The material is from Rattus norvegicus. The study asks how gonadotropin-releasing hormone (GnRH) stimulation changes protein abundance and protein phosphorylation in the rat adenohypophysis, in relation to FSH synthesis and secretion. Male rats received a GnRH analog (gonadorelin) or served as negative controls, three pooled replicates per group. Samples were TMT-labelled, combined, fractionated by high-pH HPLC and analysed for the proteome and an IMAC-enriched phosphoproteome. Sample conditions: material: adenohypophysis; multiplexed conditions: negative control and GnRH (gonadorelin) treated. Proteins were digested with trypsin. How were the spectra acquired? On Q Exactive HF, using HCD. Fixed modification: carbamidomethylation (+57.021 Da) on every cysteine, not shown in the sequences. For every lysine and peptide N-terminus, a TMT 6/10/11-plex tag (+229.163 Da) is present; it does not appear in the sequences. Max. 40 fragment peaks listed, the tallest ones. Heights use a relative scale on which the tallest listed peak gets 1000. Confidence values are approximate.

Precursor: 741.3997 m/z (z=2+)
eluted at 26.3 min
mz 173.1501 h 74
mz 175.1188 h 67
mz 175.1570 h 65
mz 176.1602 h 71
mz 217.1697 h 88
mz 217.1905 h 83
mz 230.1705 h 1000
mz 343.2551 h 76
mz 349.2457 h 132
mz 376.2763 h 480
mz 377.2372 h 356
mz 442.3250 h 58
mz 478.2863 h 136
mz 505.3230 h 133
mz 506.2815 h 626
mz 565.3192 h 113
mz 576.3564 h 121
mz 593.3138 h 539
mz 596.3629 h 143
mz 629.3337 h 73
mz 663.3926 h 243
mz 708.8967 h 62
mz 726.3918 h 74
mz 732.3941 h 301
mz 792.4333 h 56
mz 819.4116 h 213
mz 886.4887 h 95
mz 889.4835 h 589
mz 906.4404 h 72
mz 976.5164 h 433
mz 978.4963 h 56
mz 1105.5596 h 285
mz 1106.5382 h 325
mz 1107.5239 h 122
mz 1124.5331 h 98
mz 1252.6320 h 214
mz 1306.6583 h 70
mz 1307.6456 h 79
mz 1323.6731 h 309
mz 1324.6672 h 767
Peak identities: y(1) +K 376.2763, y(2) +E 505.3230, y(3) +A 576.3564, y(4) +S 663.3926, y(5) +E 792.4333, y(6) +P 889.4835, y(7) +S 976.5164, y(8) +E 1105.5596, b(1) +F 377.2372, b(2) +E 506.2815, b(3) +S 593.3138, b(5) +PE 819.4116, b(6) +S 906.4404, a(1) 349.2457, a(2) 478.2863, a(3) 565.3192, p-H2O²⁺ 732.3941, whole tag 230.1705
Assignment: FESPESAEK
How sure: 0.99
PTMs: only the fixed ones | Formula: C60[13C]8H106N12[15N]2O22 | Calculated monoisotopic mass: 1480.7815 Da | Intensity explained: 65% | Bonds covered: 8 of 8 | Order taken from the database: none